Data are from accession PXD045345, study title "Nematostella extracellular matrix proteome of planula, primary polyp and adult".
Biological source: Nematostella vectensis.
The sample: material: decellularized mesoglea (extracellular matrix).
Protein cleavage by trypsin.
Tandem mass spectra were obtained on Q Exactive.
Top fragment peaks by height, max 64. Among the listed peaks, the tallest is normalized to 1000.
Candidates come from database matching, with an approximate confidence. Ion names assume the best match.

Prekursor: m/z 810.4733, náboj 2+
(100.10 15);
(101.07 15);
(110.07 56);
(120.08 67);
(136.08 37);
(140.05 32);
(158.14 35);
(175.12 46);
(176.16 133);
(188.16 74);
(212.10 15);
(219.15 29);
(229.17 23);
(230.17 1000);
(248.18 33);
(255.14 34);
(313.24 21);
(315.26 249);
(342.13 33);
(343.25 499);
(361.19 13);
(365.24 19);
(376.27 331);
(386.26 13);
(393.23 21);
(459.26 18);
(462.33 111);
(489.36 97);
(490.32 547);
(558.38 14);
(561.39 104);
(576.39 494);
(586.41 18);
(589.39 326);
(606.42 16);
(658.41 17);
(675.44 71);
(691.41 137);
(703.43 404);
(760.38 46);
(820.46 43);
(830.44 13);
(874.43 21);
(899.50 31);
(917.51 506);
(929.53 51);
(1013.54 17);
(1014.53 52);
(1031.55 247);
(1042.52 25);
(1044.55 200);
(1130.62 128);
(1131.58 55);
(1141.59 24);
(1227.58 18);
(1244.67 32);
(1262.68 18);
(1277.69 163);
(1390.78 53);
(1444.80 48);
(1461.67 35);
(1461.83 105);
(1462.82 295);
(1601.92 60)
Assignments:
376.27,y1+ +K[TMT6plex]
489.36,y2+ +L
576.39,y3+ +S
691.41,y4+ +D
820.46,y5+ +E
917.51,y6+ +P
459.26,y6++
1031.55,y7+ +N
1130.62,y8+ +V
1277.69,y9+ +F
343.25,b1+ +[TMT6plex]-L
490.32,b2+ +F
589.39,b3+ +V
703.43,b4+ +N
929.53,b6+ +PE
1044.55,b7+ +D
1131.58,b8+ +S
1244.67,b9+ +L
558.38,y3-H2O+
899.50,y6-H2O+
1013.54,y7-H2O+
1014.53,y7-NH3+
315.26,a1+
462.33,a2+
561.39,a3+
675.44,a4+
212.10,int. NP
342.13,int. PED
361.19,int. FVN
120.08,F immonium
230.17,cleaved tag
Peptide candidates: {"[TMT6plex]-LFVNPEDSLK[TMT6plex]": 0.99}
Formula: C69[13C]8H124N14[15N]2O21 | Calculated mass: 1618.9336 Da | Precursor error: -1.0 ppm | Matched intensity: 81% | Bond coverage: 9 of 9 | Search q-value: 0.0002 | Protein match: AAA+ ATPase domain-containing protein (NEMVEDRAFT_v1g165363, A7S1M1) | Precursor neutral mass: 1618.932 Da